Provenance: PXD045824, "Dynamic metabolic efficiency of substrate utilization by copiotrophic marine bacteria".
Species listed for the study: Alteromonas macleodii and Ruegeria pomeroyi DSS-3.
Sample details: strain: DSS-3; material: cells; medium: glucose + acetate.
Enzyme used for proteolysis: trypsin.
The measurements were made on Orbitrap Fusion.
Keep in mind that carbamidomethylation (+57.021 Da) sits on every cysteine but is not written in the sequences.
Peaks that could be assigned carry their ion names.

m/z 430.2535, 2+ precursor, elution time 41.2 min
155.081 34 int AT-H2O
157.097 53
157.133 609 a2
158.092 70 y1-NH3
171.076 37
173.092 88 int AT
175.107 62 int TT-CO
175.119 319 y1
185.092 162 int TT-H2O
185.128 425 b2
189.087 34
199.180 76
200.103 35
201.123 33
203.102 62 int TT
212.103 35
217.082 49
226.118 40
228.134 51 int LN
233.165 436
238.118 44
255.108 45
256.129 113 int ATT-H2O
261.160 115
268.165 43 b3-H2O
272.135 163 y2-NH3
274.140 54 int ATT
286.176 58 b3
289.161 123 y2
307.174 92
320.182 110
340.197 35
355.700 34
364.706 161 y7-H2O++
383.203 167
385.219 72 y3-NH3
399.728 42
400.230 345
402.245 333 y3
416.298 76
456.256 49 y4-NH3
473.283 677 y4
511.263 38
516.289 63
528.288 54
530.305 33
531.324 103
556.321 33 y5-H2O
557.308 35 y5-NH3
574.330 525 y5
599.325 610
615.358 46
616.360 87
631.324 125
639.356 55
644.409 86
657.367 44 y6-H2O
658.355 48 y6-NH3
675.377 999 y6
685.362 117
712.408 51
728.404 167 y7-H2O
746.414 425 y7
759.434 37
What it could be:
- LATTALNR (confident)
Monoisotopic mass: 858.4923 Da
Bonds covered: 7 of 7
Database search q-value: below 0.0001
Source protein: LysM domain protein (SPO1062, Q5LUJ2)
Position in protein: 141-148
Species: Ruegeria pomeroyi
Observed mass: 858.492 Da
Probably co-isolated: FIAQPGAR (2+), giving 261.160 b2 | 400.230 y4 | 528.288 y5 | 599.325 y6 | 685.362 b7 | 712.408 y7